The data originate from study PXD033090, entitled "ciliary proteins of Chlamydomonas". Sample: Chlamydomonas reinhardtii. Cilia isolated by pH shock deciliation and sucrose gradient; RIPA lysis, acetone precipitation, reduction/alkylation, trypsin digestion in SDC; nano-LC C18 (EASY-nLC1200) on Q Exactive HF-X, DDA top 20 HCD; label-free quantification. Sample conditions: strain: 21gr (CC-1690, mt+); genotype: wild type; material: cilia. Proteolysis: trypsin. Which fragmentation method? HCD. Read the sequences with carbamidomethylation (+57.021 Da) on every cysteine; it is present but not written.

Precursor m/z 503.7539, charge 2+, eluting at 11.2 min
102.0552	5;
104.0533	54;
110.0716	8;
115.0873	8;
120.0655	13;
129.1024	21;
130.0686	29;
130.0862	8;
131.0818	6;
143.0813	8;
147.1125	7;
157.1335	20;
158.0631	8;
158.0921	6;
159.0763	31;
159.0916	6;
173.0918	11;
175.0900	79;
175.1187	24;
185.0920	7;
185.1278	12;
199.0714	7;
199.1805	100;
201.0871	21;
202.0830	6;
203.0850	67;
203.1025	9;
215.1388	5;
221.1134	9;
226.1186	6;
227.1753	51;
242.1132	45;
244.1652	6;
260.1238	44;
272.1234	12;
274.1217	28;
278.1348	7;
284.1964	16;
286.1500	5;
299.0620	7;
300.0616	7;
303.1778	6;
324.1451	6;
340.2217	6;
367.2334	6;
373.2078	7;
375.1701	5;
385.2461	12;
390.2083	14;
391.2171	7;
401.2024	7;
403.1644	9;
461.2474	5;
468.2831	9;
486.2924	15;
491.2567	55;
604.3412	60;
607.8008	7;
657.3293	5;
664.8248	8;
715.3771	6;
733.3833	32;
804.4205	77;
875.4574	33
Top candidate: MAAEITSQR, probability 99%
Molecular formula: C40H71N13O15S; Monoisotopic mass: 1005.4913 Da; Precursor error: +1.9 ppm; Matched intensity: 51%; Bonds covered: 8 of 8; Neutral mass: 1005.493 Da; Stretches of unproven order: none
Fragment ions:
175.1187	y1
303.1778	y2
390.2083	y3
491.2567	y4
604.3412	y5
733.3833	y6
804.4205	y7
875.4574	y8
203.0850	b2
274.1217	b3
403.1644	b4
158.0921	y1-NH3
286.1500	y2-NH3
715.3771	y6-H2O
175.0900	a2
375.1701	a4
115.0873	internal AA-CO
143.0813	internal AA
173.0918	internal AE-CO
201.0871	internal AE
215.1388	internal IT
272.1234	internal AAE
102.0552	immonium E
104.0533	immonium M